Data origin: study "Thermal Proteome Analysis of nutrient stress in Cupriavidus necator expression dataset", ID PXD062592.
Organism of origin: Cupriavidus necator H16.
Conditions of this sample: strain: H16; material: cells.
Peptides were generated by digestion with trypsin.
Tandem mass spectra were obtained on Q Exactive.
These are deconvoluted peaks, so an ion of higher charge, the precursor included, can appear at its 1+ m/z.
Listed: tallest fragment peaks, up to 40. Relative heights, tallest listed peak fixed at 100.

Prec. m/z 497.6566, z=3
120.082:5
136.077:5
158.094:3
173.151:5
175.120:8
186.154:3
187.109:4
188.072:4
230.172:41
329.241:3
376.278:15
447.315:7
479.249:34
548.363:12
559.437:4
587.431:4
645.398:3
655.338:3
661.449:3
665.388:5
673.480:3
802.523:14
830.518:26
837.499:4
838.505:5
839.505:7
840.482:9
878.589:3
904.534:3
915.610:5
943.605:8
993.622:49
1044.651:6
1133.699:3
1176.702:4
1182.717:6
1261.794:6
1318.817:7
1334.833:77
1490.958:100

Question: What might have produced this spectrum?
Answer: [TMT6plex]-K[TMT6plex]NEITAK[TMT6plex] 99%

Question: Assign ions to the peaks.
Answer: {"230.172": "whole tag", "376.278": "y1", "447.315": "y2", "548.363": "y3", "559.437": "a1", "587.431": "b1", "661.449": "y4", "673.480": "a2", "802.523": "a3", "830.518": "b3", "904.534": "y6", "915.610": "a4", "943.605": "b4", "1044.651": "b5", "1490.958": "p"}

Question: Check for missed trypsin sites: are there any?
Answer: 1, located after K1.